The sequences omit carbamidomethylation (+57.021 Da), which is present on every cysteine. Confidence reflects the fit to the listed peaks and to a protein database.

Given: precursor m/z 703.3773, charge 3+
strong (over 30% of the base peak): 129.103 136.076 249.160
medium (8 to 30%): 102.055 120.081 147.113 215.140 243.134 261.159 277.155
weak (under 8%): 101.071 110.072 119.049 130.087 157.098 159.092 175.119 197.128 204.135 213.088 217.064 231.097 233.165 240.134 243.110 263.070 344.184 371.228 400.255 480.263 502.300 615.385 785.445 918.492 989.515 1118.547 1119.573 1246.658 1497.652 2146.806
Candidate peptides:
  YLLETEIKEASSEINQIK: 0.90
Molecular formula: C93H154N22O33 | Intensity explained: 77% | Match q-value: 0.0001 | Measured neutral mass: 2107.110 Da | Stretches of unproven order: Y1-L2, L3-I7, S11-E13, N15-I17
What each peak is: 147.113 (y1), 502.300 (y4), 615.385 (y5), 918.492 (y8), 989.515 (y9), 1118.547 (y10), 1246.658 (y11), 277.155 (b2), 1119.573 (b9), 129.103 (y1-H2O), 130.087 (y1-NH3), 371.228 (y3-NH3), 249.160 (a2), 213.088 (internal-ET-H2O), 215.140 (internal-LE-CO), 231.097 (internal-ET), 243.110 (internal-NQ), 243.134 (internal-LE), 344.184 (internal-LET), 101.071 (imm(Q)), 102.055 (imm(E)), 136.076 (imm(Y))

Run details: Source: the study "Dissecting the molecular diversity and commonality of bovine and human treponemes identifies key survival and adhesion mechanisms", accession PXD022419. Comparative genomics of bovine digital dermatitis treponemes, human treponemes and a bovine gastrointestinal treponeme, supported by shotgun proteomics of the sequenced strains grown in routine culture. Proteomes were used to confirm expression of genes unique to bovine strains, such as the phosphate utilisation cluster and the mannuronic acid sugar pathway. The sample: material: cell pellet. Proteolysis was carried out with trypsin. Recorded on Q Exactive.